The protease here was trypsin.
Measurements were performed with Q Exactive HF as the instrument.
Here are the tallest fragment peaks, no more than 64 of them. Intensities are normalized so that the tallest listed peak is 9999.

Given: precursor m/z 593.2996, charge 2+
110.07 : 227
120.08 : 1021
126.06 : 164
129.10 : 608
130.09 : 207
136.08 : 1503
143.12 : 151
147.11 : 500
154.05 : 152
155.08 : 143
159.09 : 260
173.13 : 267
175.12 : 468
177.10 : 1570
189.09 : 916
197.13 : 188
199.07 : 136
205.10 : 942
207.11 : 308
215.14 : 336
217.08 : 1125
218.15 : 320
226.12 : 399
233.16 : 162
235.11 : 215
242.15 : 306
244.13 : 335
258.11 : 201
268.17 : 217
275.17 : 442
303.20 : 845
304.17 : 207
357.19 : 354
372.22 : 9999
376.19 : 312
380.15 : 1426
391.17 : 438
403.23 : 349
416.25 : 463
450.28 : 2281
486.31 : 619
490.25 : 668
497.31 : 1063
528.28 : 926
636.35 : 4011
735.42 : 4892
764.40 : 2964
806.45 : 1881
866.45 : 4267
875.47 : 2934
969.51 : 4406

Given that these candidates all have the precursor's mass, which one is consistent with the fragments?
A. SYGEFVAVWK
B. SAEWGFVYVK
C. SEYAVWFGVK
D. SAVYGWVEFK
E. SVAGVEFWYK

Selected: C, SEYAVWFGVK. Count of matched b and y ions: 1 for A, 1 for B, 9 for C, 1 for D and 1 for E.

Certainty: high
Fragment ions: y6 735.42 | y8 969.51 | y5 636.35 | y4 450.28 | y7 806.45 | internal FG-CO 177.10 | Imm-Y 136.08 | b3 380.15 | b2 217.08 | Imm-F 120.08 | internal FG 205.10 | a2 189.09 | y3 303.20 | y1-H2O 129.10 | y1 147.11 | internal WFG 391.17 | internal AVW 357.19 | internal YA-CO 207.11 | Imm-W 159.09 | internal YA 235.11 | y1-NH3 130.09 | internal FGV 304.17 | b2-H2O 199.07